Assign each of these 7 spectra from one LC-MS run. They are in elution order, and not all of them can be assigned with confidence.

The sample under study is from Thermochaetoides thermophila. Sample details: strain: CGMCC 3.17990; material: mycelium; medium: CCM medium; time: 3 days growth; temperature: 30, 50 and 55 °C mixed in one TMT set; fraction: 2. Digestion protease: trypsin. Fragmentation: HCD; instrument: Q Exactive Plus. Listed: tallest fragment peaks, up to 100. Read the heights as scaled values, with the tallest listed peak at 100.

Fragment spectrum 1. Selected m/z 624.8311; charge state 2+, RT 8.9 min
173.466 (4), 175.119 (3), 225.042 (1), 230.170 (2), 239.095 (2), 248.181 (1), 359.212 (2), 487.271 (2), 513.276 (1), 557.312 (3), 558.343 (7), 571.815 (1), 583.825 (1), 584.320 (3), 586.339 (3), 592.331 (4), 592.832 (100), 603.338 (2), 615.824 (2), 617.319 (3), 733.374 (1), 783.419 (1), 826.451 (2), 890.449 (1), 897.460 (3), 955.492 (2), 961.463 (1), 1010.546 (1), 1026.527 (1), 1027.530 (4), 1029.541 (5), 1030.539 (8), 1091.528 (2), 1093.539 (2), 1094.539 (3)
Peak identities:
175.119	y1
890.449	y7
359.212	b1
487.271	b2
586.339	b3
733.374	b4
961.463	b6
826.451	y7-CH4SO
783.419	b5-CH4SO
897.460	b6-CH4SO
1010.546	b7-CH4SO
558.343	a3
592.832	precursor-CH4SO^2+
615.824	precursor-H2O^2+
230.170	tag ion
Possible peptides: {"(tmt)-EQVM(ox)NNIR": 0.90}
Calculated mass: 1247.6495 Da; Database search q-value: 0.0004; Protein: RRM domain-containing protein (CTHT_0048550, G0SB16); Observed mass: 1247.648 Da

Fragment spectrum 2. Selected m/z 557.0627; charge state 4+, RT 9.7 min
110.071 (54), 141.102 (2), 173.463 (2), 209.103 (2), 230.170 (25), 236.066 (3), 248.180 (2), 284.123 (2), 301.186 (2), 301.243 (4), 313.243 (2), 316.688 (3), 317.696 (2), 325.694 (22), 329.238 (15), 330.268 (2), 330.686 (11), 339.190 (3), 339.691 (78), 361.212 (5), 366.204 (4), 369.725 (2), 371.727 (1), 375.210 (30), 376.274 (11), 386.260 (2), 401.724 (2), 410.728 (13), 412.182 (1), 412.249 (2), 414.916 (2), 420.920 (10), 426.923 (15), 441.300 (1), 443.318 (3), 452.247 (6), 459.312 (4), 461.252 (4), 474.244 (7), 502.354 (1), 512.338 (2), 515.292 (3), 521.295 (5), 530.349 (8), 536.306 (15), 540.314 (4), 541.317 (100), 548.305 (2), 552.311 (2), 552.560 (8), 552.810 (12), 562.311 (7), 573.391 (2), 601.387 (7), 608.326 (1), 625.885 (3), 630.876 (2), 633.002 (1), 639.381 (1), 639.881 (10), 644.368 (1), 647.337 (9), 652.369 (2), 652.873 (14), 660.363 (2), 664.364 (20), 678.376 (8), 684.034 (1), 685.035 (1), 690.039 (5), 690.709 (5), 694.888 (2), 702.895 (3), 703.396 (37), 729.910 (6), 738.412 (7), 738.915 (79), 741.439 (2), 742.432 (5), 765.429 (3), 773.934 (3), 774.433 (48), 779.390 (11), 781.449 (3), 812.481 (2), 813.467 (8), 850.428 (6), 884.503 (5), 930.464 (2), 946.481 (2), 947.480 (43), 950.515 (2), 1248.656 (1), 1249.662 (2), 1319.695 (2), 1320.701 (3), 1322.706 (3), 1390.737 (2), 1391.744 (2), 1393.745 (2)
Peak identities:
376.274	y1
536.306	y2
664.364	y3
779.390	y4
850.428	y5
947.480	y6
474.244	y6^2+
652.873	y7^2+
703.396	y8^2+
738.915	y9^2+
774.433	y10^2+
562.311	y11^3+
633.002	y13^3+
329.238	b1
541.317	b3
678.376	b4
339.691	b4^2+
375.210	b5^2+
410.728	b6^2+
461.252	b7^2+
639.881	b8^2+
426.923	b8^3+
521.295	b11^3+
647.337	y3-NH3
694.888	y8-NH3^2+
729.910	y9-H2O^2+
765.429	y10-H2O^2+
660.363	b4-H2O
330.686	b4-H2O^2+
366.204	b5-H2O^2+
401.724	b6-H2O^2+
452.247	b7-H2O^2+
630.876	b8-H2O^2+
301.243	a1
552.560	precursor-H2O^4+
552.810	precursor-NH3^4+
209.103	int. HA
284.123	int. PAD
412.182	int. PADQ
441.300	int. TK(tmt)-H2O
459.312	int. TK(tmt)
512.338	int. ATK(tmt)-H2O
530.349	int. ATK(tmt)
601.387	int. AATK(tmt)
110.071	imm H
230.170	tag ion
Possible peptides: {"(tmt)-VPDHAATK(tmt)PADQC(cam)K(tmt)": 0.99}
Calculated mass: 2224.2243 Da; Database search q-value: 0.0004; Protein: Electron transfer flavoprotein-ubiquinone oxidoreductase (CTHT_0042730, G0SAL7); Observed mass: 2224.222 Da

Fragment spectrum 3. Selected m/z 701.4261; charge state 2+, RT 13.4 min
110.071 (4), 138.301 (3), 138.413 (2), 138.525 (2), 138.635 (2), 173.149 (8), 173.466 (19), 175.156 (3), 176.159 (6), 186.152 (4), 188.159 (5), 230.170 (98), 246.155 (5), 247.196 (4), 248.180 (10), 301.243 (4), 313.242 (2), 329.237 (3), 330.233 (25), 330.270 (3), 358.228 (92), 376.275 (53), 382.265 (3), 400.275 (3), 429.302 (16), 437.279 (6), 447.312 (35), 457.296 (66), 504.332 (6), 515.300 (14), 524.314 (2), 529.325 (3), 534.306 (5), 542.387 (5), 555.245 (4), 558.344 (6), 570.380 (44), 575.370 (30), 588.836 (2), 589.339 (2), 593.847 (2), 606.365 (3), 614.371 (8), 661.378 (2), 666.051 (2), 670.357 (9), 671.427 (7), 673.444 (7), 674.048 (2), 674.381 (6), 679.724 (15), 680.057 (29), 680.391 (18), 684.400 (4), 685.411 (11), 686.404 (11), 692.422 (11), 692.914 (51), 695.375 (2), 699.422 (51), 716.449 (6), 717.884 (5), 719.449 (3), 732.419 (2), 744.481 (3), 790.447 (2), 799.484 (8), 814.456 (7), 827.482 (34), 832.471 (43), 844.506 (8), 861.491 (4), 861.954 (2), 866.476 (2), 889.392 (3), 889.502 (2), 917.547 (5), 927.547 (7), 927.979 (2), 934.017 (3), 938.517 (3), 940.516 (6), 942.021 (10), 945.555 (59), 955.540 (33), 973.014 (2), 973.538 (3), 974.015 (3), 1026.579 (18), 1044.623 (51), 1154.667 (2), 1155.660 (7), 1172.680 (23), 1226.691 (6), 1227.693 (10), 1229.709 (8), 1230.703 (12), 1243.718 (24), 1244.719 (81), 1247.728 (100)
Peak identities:
376.275	y1
447.312	y2
575.370	y3
832.471	y5
945.555	y6
1044.623	y7
358.228	b1
457.296	b2
570.380	b3
699.422	b4
827.482	b5
955.540	b6
1026.579	b7
558.344	y3-NH3
686.404	y4-NH3
814.456	y5-H2O
927.547	y6-H2O
938.517	b6-NH3
330.233	a1
429.302	a2
542.387	a3
671.427	a4
799.484	a5
692.422	precursor-H2O^2+
692.914	precursor-NH3^2+
230.170	tag ion
Possible peptides: {"(tmt)-QVLEQQAK(tmt)": 0.99}
Calculated mass: 1400.8393 Da; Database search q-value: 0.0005; Protein: Coronin (CTHT_0070970, G0SFI7); Observed mass: 1400.838 Da

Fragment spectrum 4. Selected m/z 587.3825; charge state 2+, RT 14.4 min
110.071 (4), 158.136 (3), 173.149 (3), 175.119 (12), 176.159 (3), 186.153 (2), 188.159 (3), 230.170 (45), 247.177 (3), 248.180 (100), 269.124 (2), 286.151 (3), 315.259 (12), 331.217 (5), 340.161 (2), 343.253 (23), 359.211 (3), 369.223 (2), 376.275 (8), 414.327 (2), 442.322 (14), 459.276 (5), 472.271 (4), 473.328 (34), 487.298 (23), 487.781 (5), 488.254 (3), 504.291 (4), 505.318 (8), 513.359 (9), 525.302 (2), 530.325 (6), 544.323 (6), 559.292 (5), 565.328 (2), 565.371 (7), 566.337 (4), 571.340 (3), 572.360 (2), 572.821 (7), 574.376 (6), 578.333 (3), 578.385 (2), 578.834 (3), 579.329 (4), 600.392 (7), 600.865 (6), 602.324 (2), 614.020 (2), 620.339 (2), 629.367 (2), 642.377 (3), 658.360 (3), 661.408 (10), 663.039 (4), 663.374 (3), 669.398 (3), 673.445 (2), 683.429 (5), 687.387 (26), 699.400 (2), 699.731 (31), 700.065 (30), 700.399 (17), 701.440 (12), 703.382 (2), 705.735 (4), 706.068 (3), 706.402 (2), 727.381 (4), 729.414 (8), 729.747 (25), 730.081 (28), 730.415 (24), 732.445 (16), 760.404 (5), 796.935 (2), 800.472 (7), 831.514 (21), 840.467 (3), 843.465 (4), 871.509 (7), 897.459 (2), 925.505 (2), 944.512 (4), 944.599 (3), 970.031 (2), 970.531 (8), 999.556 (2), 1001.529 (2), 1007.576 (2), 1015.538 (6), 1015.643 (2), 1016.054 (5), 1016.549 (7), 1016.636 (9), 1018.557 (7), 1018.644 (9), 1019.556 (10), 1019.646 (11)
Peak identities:
376.275	y1
473.328	y2
574.376	y3
661.408	y4
732.445	y5
831.514	y6
343.253	b1
442.322	b2
513.359	b3
600.392	b4
701.440	b5
683.429	b5-H2O
315.259	a1
414.327	a2
673.445	a5
230.170	tag ion
Possible peptides: {"(tmt)-IVASTPK(tmt)": 0.99}
Calculated mass: 1172.7535 Da; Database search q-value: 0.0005; Protein: Dolichyl-phosphate-mannose--protein mannosyltransferase (CTHT_0059600, G0SET1); Observed mass: 1172.750 Da
Probably mixed in: (tmt)-TQIDLAQR (2+), giving y1 175.119, b2 459.276, y4 487.298, b3 572.360, y5 602.324, b4 687.387, b5 800.472, y7 843.465, b6 871.509

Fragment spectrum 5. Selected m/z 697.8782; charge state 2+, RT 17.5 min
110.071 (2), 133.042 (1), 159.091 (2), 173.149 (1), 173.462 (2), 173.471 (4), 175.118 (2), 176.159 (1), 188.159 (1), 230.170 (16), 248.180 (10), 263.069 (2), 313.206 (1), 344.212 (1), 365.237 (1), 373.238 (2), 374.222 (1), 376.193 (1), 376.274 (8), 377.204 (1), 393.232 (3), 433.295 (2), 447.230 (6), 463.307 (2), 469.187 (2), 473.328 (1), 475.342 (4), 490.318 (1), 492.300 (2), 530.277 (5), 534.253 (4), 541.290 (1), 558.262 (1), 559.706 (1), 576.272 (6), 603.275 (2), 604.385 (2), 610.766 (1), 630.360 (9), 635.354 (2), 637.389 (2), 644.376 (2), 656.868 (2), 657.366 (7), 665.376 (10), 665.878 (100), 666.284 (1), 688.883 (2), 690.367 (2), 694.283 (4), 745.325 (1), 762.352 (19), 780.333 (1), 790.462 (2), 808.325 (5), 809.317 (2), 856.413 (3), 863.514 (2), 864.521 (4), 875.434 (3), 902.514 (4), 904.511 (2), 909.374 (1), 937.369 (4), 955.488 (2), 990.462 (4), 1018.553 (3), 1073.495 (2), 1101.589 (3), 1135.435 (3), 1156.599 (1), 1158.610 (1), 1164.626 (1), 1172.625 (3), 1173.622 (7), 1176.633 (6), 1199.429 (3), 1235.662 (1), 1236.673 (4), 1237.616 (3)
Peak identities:
376.274	y1
475.342	y2
604.385	y3
790.462	y4
904.511	y5
1018.553	y6
377.204	b1
541.290	b3-CH4SO
856.413	b5-CH4SO
665.878	precursor-CH4SO^2+
159.091	imm W
230.170	tag ion
Possible peptides: {"(tmt)-M(ox)NNWEVK(tmt)": 0.90}
Calculated mass: 1393.7430 Da; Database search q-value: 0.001; Protein: Chitin synthase export chaperone (CTHT_0072160, G0SFU4); Observed mass: 1393.742 Da

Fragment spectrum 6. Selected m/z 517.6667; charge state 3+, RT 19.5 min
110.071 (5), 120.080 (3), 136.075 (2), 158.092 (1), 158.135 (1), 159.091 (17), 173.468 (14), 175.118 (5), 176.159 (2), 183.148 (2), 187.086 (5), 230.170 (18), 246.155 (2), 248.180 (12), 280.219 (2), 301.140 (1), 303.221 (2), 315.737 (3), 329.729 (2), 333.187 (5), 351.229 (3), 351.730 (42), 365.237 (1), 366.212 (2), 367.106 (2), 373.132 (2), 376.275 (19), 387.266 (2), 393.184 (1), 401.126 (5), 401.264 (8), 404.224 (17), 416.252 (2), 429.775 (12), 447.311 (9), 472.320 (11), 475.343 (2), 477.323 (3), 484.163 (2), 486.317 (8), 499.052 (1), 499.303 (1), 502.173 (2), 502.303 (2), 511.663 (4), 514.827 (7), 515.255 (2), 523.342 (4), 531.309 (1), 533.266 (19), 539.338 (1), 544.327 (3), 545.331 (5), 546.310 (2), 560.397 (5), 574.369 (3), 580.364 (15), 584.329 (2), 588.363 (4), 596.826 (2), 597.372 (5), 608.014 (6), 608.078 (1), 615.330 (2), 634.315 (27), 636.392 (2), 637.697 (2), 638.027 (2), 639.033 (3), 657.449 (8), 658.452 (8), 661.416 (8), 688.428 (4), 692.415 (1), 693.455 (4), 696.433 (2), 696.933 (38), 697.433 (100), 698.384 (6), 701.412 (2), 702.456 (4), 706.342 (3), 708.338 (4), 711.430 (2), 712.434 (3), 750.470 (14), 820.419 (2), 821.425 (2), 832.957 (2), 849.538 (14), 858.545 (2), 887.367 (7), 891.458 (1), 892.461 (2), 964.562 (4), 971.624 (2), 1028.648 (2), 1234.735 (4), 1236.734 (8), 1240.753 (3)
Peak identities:
376.275	y1
523.342	y2
750.470	y4
849.538	y5
702.456	b2
351.730	b2^2+
401.264	b3^2+
1028.648	b5
514.827	b5^2+
588.363	b6^2+
511.663	precursor-H2O^3+
120.080	imm F
230.170	tag ion
Possible peptides: {"(tmt)-DK(tmt)VQVFK(tmt)": 0.75}
Observed mass: 1549.978 Da

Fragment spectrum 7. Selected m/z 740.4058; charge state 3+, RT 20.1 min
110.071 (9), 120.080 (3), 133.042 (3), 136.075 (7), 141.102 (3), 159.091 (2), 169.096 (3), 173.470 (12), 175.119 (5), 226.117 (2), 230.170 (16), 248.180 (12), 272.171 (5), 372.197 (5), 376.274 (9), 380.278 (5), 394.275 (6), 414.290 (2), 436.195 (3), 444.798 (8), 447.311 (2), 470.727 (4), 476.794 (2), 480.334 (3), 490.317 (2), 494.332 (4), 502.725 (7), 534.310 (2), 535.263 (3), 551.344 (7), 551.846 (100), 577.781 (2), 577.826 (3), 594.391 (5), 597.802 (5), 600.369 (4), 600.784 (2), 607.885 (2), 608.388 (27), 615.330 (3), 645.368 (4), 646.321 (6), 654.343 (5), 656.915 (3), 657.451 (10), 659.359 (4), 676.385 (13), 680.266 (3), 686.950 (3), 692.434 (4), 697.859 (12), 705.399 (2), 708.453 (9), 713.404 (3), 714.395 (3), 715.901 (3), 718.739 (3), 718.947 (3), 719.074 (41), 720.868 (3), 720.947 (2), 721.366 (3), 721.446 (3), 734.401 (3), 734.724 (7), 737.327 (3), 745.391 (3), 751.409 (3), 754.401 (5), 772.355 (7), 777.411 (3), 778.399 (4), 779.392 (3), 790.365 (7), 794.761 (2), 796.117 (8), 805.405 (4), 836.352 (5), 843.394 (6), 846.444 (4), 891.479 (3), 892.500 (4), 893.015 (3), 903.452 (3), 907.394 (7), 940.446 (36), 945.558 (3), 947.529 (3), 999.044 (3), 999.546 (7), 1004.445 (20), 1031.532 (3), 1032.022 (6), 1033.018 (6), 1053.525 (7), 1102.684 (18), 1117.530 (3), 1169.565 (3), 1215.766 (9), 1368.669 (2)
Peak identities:
175.119	y1
436.195	y3
680.266	y5
836.352	y7
907.394	y8
1004.445	y9
502.725	y9^2+
1117.530	y10
394.275	b3^2+
444.798	b4^2+
494.332	b5^2+
1102.684	b6
551.846	b6^2+
1215.766	b7
608.388	b7^2+
656.915	b8^2+
692.434	b9^2+
720.947	b10^2+
372.197	y3-CH4SO
772.355	y7-CH4SO
843.394	y8-CH4SO
940.446	y9-CH4SO
470.727	y9-CH4SO^2+
1053.525	y10-CH4SO
1368.669	y13-CH4SO
719.074	precursor-CH4SO^3+
734.401	precursor-H2O^3+
734.724	precursor-NH3^3+
226.117	int. PAG
230.170	tag ion
721.446	b10^2+ 13C
Possible peptides: {"(tmt)-K(tmt)SITVDIPAGVEDNM(ox)R": 0.99}
Calculated mass: 2218.2033 Da; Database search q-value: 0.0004; Protein: DnaJ homolog 1, mitochondrial (CTHT_0030270, G0S3Q7); Observed mass: 2218.196 Da